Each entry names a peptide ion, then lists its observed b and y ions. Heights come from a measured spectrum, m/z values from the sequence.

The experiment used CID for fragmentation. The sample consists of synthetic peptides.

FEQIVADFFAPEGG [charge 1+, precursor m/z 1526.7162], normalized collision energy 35
mz[430.193] = 2 = y5
mz[518.261] = 5 = b4
mz[577.262] = 4 = y6
mz[617.329] = 12 = b5
mz[688.366] = 22 = b6
mz[724.330] = 16 = y7
mz[803.393] = 26 = b7
mz[839.357] = 20 = y8
mz[910.394] = 25 = y9
mz[950.462] = 94 = b8
mz[1009.463] = 17 = y10
mz[1097.530] = 272 = b9
mz[1122.547] = 13 = y11
mz[1168.567] = 1000 = b10
mz[1250.605] = 9 = y12
mz[1265.620] = 11 = b11
mz[1394.663] = 53 = b12
mz[1451.684] = 43 = b13

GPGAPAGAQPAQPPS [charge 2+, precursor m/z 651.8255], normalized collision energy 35
mz[203.103] = 57 = y2
mz[212.103] = 2 = b3
mz[283.140] = 26 = b4
mz[300.155] = 613 = y3
mz[380.193] = 2 = b5
mz[428.214] = 30 = y4
mz[451.230] = 19 = b6
mz[499.251] = 22 = y5
mz[508.251] = 12 = b7
mz[579.289] = 49 = b8
mz[596.304] = 227 = y6
mz[707.347] = 224 = b9
mz[724.362] = 55 = y7
mz[795.400] = 5 = y8
mz[804.400] = 3 = b10
mz[852.421] = 12 = y9
mz[875.437] = 53 = b11
mz[923.458] = 2 = y10
mz[1003.496] = 1000 = b12
mz[1020.511] = 71 = y11
mz[1091.548] = 3 = y12
mz[1100.548] = 16 = b13
mz[1197.601] = 2 = b14

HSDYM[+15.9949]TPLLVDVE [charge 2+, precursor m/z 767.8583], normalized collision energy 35
mz[225.098] = 1 = b2
mz[247.129] = 28 = y2
mz[340.125] = 5 = b3
mz[362.156] = 127 = y3
mz[376.139] = 4 = b6^2
mz[424.666] = 5 = b7^2
mz[461.224] = 92 = y4
mz[481.208] = 9 = b8^2
mz[503.188] = 14 = b4
mz[537.750] = 130 = b9^2
mz[574.308] = 71 = y5
mz[587.284] = 261 = b10^2
mz[644.798] = 401 = b11^2
mz[650.224] = 58 = b5
mz[687.392] = 21 = y6
mz[694.332] = 1000 = b12^2
mz[751.272] = 179 = b6
mz[784.445] = 136 = y7
mz[848.324] = 5 = b7
mz[885.493] = 50 = y8
mz[961.408] = 148 = b8
mz[1032.528] = 14 = y9
mz[1074.492] = 274 = b9
mz[1173.561] = 708 = b10
mz[1195.592] = 5 = y10
mz[1288.588] = 174 = b11
mz[1310.618] = 7 = y11
mz[1387.656] = 25 = b12

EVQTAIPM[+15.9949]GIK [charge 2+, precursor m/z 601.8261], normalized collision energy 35
mz[229.118] = 12 = b2
mz[260.197] = 6 = y2
mz[281.157] = 1 = y5^2
mz[317.218] = 17 = y3
mz[337.699] = 2 = y6^2
mz[357.177] = 45 = b3
mz[373.217] = 6 = y7^2
mz[458.225] = 42 = b4
mz[464.254] = 7 = y4
mz[487.771] = 205 = y9^2
mz[529.262] = 182 = b5
mz[537.305] = 14 = y10^2
mz[561.307] = 1000 = y5
mz[642.346] = 259 = b6
mz[674.391] = 564 = y6
mz[739.398] = 5 = b7
mz[745.428] = 117 = y7
mz[846.475] = 186 = y8
mz[886.434] = 10 = b8
mz[943.455] = 4 = b9
mz[974.534] = 35 = y9
mz[1056.539] = 45 = b10
mz[1073.602] = 28 = y10

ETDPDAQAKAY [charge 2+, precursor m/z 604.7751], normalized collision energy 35
mz[182.081] = 311 = y1
mz[231.098] = 61 = b2
mz[253.118] = 547 = y2
mz[290.658] = 1 = y5^2
mz[326.177] = 1 = y6^2
mz[346.124] = 118 = b3
mz[381.213] = 571 = y3
mz[383.690] = 3 = y7^2
mz[432.217] = 1000 = y8^2
mz[443.177] = 3 = b4
mz[452.250] = 953 = y4
mz[478.720] = 83 = b9^2
mz[489.730] = 318 = y9^2
mz[514.238] = 583 = b10^2
mz[540.254] = 743 = y10^2
mz[558.204] = 44 = b5
mz[580.309] = 623 = y5
mz[629.241] = 114 = b6
mz[651.346] = 349 = y6
mz[757.300] = 242 = b7
mz[766.373] = 102 = y7
mz[828.337] = 258 = b8
mz[863.426] = 833 = y8
mz[956.432] = 292 = b9
mz[978.453] = 345 = y9
mz[1027.469] = 303 = b10
mz[1079.500] = 4 = y10

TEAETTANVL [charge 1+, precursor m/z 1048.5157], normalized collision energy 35
mz[302.135] = 5 = b3
mz[416.250] = 4 = y4
mz[431.177] = 6 = b4
mz[517.298] = 21 = y5
mz[532.225] = 9 = b5
mz[618.346] = 23 = y6
mz[633.273] = 24 = b6
mz[704.310] = 55 = b7
mz[747.388] = 11 = y7
mz[818.353] = 94 = b8
mz[818.425] = 94 = y8
mz[917.421] = 1000 = b9

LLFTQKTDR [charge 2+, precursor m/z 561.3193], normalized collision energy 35
mz[175.119] = 80 = y1
mz[227.175] = 119 = b2
mz[260.148] = 3 = y4^2
mz[290.146] = 27 = y2
mz[324.177] = 11 = y5^2
mz[374.244] = 80 = b3
mz[374.701] = 80 = y6^2
mz[391.194] = 131 = y3
mz[448.235] = 1000 = y7^2
mz[474.263] = 6 = b8^2
mz[475.292] = 32 = b4
mz[504.777] = 296 = y8^2
mz[519.289] = 188 = y4
mz[603.350] = 38 = b5
mz[647.347] = 151 = y5
mz[731.445] = 32 = b6
mz[748.395] = 340 = y6
mz[832.493] = 19 = b7
mz[895.463] = 469 = y7
mz[947.520] = 154 = b8
mz[1008.547] = 12 = y8